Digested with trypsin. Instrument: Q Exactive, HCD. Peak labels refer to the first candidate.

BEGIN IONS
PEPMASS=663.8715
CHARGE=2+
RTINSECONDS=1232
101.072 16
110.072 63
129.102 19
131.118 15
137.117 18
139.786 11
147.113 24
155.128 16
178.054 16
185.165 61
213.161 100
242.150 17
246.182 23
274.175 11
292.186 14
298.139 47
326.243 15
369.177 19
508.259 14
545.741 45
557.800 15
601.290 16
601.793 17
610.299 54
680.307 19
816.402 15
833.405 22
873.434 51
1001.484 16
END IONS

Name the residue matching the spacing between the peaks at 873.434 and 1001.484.
Measured gap 128.050 versus residue mass 128.059: a match to glutamine (Q).

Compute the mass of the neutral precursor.
1325.728 Da, calculated as (m/z − 1.00728) × 2.

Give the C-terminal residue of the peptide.
Lysine, written K.

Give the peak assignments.
| m/z | ion |
|---|---|
| 155.13 | y1 +K(+8) |
| 292.19 | y2 +H |
| 508.26 | y4 +SE |
| 680.31 | y6 +GD |
| 873.43 | y8 +GK(+8) |
| 1001.48 | y9 +Q |
| 557.80 | y10(2+) +L |
| 213.16 | b2 +VL |
| 326.24 | b3 +L |
| 137.12 | y1-H2O |
| 274.18 | y2-H2O |
| 185.17 | a2 |
| 242.15 | LQ internal |
| 101.07 | imm(Q) |
| 110.07 | imm(H) |

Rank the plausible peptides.
VLLQGK(+8)GDSEHK(+8)
Est. probability: 0.99
Other possibilities: nothing close

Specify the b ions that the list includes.
b2 and b3.

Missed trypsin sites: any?
None present.

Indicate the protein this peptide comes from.
Myosin-9 (MYH9, P35579, Homo sapiens), residues 1235 to 1246.